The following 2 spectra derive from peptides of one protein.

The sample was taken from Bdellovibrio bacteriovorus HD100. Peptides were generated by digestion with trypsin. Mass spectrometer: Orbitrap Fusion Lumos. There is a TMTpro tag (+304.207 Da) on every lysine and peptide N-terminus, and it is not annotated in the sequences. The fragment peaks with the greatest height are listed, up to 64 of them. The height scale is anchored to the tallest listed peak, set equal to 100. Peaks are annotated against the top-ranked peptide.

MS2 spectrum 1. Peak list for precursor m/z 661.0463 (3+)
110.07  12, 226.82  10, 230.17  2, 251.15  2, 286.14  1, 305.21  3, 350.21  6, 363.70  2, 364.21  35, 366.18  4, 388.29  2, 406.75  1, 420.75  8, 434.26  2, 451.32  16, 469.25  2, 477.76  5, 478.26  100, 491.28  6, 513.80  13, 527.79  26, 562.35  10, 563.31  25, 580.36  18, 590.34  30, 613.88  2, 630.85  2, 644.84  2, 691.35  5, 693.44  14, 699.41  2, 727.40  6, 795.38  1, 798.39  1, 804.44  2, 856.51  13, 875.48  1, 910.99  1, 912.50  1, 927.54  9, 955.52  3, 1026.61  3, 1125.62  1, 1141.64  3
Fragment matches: 451.32 (y1) | 580.36 (y2) | 693.44 (y3) | 856.51 (y4) | 927.54 (y5) | 1026.61 (y6) | 1141.64 (y7) | 434.26 (b1) | 491.28 (b2) | 590.34 (b3) | 727.40 (b4) | 364.21 (b4(2+)) | 420.75 (b5(2+)) | 955.52 (b6) | 478.26 (b6(2+)) | 527.79 (b7(2+)) | 1125.62 (b8) | 563.31 (b8(2+)) | 644.84 (b9(2+)) | 469.25 (b6-H2O(2+)) | 562.35 (a3) | 699.41 (a4) | 251.15 (int. HL) | 286.14 (int. DVA) | 366.18 (int. HLD) | 110.07 (Imm-H) | 305.21 (cleaved tag)
Candidate: EGVHLDVAYLEK, probability 99%

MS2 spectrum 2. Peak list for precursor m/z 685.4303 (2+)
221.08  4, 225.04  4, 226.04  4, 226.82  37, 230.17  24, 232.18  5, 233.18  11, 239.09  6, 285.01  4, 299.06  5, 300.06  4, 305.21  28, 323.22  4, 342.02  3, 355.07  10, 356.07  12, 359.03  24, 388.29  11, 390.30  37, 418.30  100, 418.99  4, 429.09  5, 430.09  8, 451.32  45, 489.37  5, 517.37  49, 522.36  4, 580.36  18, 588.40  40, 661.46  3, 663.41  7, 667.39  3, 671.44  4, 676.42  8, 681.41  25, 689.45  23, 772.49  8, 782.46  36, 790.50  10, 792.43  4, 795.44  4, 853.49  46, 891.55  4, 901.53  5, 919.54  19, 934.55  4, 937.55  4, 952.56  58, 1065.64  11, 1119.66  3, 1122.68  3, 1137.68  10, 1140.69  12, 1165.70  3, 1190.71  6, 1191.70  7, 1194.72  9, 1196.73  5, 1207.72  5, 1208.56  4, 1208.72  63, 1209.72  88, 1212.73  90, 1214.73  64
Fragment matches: 451.32 (y1) | 580.36 (y2) | 681.41 (y3) | 782.46 (y4) | 853.49 (y5) | 952.56 (y6) | 418.30 (b1) | 517.37 (b2) | 588.40 (b3) | 689.45 (b4) | 790.50 (b5) | 919.54 (b6) | 934.55 (y6-H2O) | 671.44 (b4-H2O) | 772.49 (b5-H2O) | 901.53 (b6-H2O) | 390.30 (a1) | 489.37 (a2) | 661.46 (a4) | 891.55 (a6) | 676.42 (precursor-H2O(2+)) | 305.21 (cleaved tag)
Candidate: IVATTEK, probability 99%

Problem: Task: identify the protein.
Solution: Ferrous iron transport protein B (feoB, Q6MLY6).

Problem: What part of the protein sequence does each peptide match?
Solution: EGVHLDVAYLEK (138-149), IVATTEK (222-228).

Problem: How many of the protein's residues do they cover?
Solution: 19/638 residues (3%).